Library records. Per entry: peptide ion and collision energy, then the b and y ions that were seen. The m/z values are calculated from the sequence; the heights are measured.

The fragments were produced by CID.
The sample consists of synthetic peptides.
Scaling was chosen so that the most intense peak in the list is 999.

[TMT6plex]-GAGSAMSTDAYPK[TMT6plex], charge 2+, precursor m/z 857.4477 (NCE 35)
287.192 30 b1
358.229 40 b2
376.276 160 y1
415.250 40 b3
473.328 999 y2
502.282 80 b4
573.319 150 b5
636.392 130 y3
704.360 170 b6
707.429 819 y4
791.392 100 b7
822.456 80 y5
892.440 50 b8
923.504 70 y6
1007.467 909 b9
1010.536 90 y7
1078.504 330 b10
1141.576 90 y8
1212.613 50 y9
1241.567 579 b11
1299.645 20 y10
1338.620 30 b12
1356.667 60 y11
1427.704 20 y12

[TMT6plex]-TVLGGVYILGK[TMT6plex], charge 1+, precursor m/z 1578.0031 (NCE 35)
543.370 215 b3
546.381 353 y3
600.392 215 b4
657.413 450 b5
659.465 215 y4
756.482 783 b6
822.529 333 y5
919.545 999 b7
921.597 137 y6
978.619 176 y7
1032.629 881 b8
1035.640 333 y8
1145.713 450 b9
1148.724 196 y9
1202.735 137 b10
1247.792 137 y10

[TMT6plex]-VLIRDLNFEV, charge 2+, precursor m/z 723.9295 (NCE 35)
329.239 70 b1
413.771 290 b5^2
442.323 70 b2
470.313 20 b6^2
527.335 130 b7^2
555.407 80 b3
600.869 220 b8^2
621.324 20 y5
665.390 999 b9^2
711.508 20 b4
826.535 100 b5
892.452 40 y7
939.619 20 b6
1005.536 60 y8
1053.662 50 b7
1118.620 170 y9
1200.730 30 b8

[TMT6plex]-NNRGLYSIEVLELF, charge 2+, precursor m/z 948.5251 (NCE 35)
517.783 10 b7^2
574.325 20 b8^2
638.846 280 b9^2
688.380 190 b10^2
744.922 250 b11^2
784.463 20 b5
809.444 999 b12^2
865.986 410 b13^2
1034.558 10 b7
1147.642 30 b8
1276.685 40 b9
1375.753 40 b10
1488.837 20 b11
1617.880 10 b12

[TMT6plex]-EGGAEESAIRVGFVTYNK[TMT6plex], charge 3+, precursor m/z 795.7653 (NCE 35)
359.213 162 b1
376.276 243 y1
377.718 40 y4^2
416.234 67 b2
427.253 27 y5^2
473.256 162 b3
490.319 189 y2
500.787 13 y6^2
529.298 13 y7^2
544.293 162 b4
578.832 27 y8^2
615.320 270 b10^2
653.382 257 y3
656.882 95 y9^2
664.854 67 b11^2
673.335 472 b5
693.365 67 b12^2
713.424 189 y10^2
748.943 95 y11^2
754.430 446 y4
766.899 67 b13^2
802.378 203 b6
816.433 122 b14^2
853.498 189 y5
856.980 257 y13^2
866.957 122 b15^2
889.410 135 b7
921.502 122 y14^2
948.489 95 b16^2
957.020 122 y15^2
960.447 270 b8
985.531 149 y16^2
1000.567 108 y6
1005.510 446 b17^2
1014.042 999 y17^2
1057.588 270 y7
1073.531 135 b9
1156.656 189 y8
1229.632 13 b10
1312.757 27 y9
1425.842 27 y10
1631.859 13 b14

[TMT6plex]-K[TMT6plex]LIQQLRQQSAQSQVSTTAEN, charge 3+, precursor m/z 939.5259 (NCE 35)
407.302 20 b3^2
434.188 20 y4
535.236 40 y5
587.428 30 b1
591.902 20 b6^2
622.268 40 y6
669.953 50 b7^2
721.336 30 y7
733.982 50 b8^2
798.011 180 b9^2
813.596 30 b3
841.528 170 b10^2
849.395 20 y8
874.432 20 y16^2
877.046 170 b11^2
941.655 50 b4
984.591 140 b13^2
1048.621 619 b14^2
1064.485 30 y10
1069.713 10 b5
1098.155 999 b15^2
1135.523 20 y11
1141.671 290 b16^2
1182.797 60 b6
1192.195 210 b17^2
1222.555 20 y12
1242.719 170 b18^2
1278.237 180 b19^2
1342.758 50 b20^2

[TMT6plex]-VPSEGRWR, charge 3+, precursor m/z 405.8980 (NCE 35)
175.119 120 y1
287.664 999 y4^2
329.239 290 b1
352.185 110 y5^2
361.198 120 y2
395.701 140 y6^2
426.291 20 b2
428.248 140 b6^2
444.228 300 y7^2
513.323 80 b3
521.288 140 b7^2
574.321 40 y4
642.366 320 b4
887.448 10 y7

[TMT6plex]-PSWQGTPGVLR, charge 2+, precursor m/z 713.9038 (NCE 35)
271.176 48 y5^2
288.203 48 y2
387.271 32 y3
414.255 254 b2
444.293 63 y4
507.280 48 y9^2
541.346 539 y5
600.334 301 b3
642.393 95 y6
699.415 571 y7
728.393 365 b4
785.414 206 b5
827.473 396 y8
886.462 999 b6
983.515 16 b7
1013.553 317 y9
1040.536 159 b8
1100.585 190 y10
1139.605 412 b9
1252.689 460 b10

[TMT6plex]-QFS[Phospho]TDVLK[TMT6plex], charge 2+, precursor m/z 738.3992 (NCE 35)
352.231 120 y4^2
358.229 280 b1
376.276 999 y1
486.254 60 y6^2
489.360 340 y2
505.297 400 b2
559.788 90 y7^2
588.428 939 y3
672.296 150 b3
703.455 340 y4
773.343 60 b4
804.503 440 y5
888.370 420 b5
971.501 140 y6
987.439 250 b6
1100.523 210 b7
1118.570 110 y7

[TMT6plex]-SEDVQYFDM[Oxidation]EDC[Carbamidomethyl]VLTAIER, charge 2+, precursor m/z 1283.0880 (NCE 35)
446.245 71 b2
561.272 642 b3
589.330 71 y5
660.340 214 b4
702.414 71 y6
788.399 357 b5
951.462 285 b6
961.514 785 y8
1076.541 214 y9
1098.531 214 b7
1205.583 143 y10
1213.557 999 b8
1352.618 357 y11
1467.645 71 y12
1604.662 285 b11
1614.714 71 y13
1777.777 71 y14

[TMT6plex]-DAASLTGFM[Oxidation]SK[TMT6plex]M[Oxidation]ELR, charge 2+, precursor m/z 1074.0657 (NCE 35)
345.197 200 b1
416.234 100 b2
487.271 100 b3
574.303 200 b4
687.387 200 b5
788.435 300 b6
830.934 100 y12^2
845.457 100 b7
901.971 999 y14^2
987.010 300 b14^2
992.525 200 b8
1008.571 200 y6
1359.696 200 y9
1802.934 200 y14
1859.928 200 b13
1973.012 200 b14